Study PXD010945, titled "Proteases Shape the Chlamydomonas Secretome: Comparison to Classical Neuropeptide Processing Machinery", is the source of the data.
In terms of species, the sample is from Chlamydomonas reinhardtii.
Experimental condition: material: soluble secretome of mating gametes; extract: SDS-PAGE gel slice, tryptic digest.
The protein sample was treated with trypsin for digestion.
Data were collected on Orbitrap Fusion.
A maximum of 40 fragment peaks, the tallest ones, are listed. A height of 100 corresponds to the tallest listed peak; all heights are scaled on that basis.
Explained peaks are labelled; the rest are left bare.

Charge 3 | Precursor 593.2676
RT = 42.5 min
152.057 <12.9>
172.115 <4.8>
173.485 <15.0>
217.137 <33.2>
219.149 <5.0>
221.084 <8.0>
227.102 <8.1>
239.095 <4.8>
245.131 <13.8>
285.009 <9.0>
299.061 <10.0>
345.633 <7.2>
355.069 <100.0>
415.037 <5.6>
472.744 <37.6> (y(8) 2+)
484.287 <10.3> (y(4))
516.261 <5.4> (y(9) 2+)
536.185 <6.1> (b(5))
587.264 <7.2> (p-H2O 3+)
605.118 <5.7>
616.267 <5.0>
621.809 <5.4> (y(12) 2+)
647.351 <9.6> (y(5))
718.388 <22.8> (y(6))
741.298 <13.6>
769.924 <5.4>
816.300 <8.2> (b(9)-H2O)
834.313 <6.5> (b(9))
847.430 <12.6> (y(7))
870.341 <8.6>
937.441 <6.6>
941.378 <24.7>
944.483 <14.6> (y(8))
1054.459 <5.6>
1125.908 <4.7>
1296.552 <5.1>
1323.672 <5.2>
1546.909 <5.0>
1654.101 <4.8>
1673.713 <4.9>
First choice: GPSM[Oxidation]M[Oxidation]PGGSPEAYSHIK
Certainty: highly likely
Modifications: oxidation on M4 and oxidation on M5
Elemental formula: C75H116N20O26S2
Calculated mass: 1776.7811 Da
Matched intensity: 30%
Observed mass: 1776.781 Da
Order not shown by the fragments: G1-M5, P6-G8, S14-K17